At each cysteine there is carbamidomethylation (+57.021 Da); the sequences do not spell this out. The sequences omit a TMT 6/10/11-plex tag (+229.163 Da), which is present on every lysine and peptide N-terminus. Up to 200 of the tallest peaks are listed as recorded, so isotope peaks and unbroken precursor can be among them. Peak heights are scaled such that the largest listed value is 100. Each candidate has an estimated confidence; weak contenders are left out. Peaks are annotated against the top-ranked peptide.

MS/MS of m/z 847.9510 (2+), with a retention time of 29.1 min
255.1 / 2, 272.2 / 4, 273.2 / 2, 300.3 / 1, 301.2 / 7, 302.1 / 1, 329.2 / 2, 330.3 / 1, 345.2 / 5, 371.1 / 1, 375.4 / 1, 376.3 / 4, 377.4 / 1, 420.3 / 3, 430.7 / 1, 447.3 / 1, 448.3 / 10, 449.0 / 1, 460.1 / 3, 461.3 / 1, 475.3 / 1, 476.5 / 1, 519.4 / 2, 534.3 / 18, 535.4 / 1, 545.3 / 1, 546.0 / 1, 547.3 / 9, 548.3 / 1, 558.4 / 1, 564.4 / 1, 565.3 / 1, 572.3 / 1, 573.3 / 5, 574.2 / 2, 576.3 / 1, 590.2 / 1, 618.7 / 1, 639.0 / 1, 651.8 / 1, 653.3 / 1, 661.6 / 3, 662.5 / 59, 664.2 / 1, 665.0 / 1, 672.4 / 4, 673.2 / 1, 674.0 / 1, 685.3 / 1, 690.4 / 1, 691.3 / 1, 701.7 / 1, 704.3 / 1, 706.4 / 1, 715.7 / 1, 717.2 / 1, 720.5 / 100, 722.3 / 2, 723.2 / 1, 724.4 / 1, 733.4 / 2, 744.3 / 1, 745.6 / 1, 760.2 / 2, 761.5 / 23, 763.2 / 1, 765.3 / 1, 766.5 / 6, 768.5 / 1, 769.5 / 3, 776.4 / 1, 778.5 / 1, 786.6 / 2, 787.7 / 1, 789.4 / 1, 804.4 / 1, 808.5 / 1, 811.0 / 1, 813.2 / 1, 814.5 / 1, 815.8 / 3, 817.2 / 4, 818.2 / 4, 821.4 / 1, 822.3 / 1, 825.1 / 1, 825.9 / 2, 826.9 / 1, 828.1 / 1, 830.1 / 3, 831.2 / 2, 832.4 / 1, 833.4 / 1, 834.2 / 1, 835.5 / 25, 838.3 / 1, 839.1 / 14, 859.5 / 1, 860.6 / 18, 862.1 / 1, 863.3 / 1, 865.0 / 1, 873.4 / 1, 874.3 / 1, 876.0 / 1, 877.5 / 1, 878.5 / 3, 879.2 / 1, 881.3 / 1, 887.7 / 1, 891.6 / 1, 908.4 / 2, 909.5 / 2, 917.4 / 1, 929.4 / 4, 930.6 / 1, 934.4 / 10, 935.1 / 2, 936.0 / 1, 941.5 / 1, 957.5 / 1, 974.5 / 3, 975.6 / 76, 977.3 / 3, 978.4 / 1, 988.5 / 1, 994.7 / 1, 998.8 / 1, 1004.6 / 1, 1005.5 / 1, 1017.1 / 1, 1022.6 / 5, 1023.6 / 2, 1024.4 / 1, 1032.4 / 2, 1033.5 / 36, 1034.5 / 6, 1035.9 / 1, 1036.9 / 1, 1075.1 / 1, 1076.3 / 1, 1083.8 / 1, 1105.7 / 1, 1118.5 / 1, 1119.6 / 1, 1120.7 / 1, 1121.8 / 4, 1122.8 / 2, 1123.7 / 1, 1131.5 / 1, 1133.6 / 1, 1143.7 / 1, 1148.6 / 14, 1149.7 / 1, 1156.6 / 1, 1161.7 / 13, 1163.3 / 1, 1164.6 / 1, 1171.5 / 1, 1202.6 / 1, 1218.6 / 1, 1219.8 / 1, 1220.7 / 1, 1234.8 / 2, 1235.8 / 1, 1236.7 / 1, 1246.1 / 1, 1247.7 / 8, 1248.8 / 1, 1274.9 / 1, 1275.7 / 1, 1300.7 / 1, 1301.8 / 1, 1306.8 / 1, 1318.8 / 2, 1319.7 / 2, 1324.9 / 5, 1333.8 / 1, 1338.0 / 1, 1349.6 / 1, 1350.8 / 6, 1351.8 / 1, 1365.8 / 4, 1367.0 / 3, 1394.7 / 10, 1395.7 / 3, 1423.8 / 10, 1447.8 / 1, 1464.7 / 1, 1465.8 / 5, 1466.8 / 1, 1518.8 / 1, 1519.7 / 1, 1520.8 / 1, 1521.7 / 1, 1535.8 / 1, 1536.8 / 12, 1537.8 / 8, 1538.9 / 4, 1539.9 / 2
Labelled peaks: {"272.2": "y2 +PR", "534.3": "y4 +YV", "720.5": "y6 +GE", "835.5": "y7 +N[+0.9840]", "934.4": "y8 +V", "1033.5": "y9 +V", "1148.6": "y10 +D", "1247.7": "y11 +V", "1394.7": "y12 +F", "301.2": "b1 +A", "448.3": "b2 +F", "547.3": "b3 +V", "662.5": "b4 +D", "761.5": "b5 +V", "860.6": "b6 +V", "975.6": "b7 +N[+0.9840]", "1161.7": "b9 +GE", "1423.8": "b11 +YV", "420.3": "a2", "519.4": "a3", "839.1": "precursor-18^2", "535.4": "y4 M+1", "548.3": "b3 M+1", "1034.5": "y9 M+1", "1149.7": "y10 M+1", "1248.8": "y11 M+1", "1395.7": "y12 M+1"}
Peptide: AFVDVVN[+0.9840]GEYVPR
Reliability: high
Close rivals: none
Formula: C75[13C]4H120N17[15N]O23; Calculated mass: 1693.8878 Da; Explained intensity: 66%; Bond coverage: 9 of 12; From protein: Unconventional prefoldin RPB5 interactor 1 (URI1, O94763); Taxon: Homo sapiens; Precursor neutral mass: 1693.887 Da; Order taken from the database: G8-E9, Y10-V11, P12-R13

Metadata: This sample is of Homo sapiens origin. Sample details: material: cell line lysate. Proteins were digested with trypsin. MS instrument: Orbitrap Fusion | fragmentation: CID. The fragment scans are low resolution (about ±0.5 m/z).